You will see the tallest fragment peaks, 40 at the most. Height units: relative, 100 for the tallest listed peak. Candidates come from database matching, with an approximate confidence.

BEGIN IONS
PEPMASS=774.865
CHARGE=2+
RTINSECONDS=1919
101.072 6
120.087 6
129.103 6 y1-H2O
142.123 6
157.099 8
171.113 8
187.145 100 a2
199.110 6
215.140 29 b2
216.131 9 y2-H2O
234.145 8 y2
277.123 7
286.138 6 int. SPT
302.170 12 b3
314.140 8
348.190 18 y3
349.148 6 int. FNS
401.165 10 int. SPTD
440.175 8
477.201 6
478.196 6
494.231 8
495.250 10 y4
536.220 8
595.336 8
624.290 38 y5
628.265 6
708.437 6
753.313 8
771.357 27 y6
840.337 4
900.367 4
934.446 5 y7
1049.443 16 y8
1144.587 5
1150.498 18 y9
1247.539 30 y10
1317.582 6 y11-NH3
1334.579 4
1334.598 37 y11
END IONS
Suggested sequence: TISPTDYFEFNSK (0.99)
Mods: none
Calculated mass: 1547.7144 Da
Share of listed intensity explained: 75%
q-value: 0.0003
Order not fixed by the main ion series: T1-I2, S12-K13

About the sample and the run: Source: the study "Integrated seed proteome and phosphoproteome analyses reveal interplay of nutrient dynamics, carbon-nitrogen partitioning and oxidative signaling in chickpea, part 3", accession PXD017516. Derived from Cicer arietinum. Sample conditions: material: seed; extract: TiO2 phosphopeptide enrichment. enzyme=trypsin. Instrument for these spectra: TripleTOF 6600.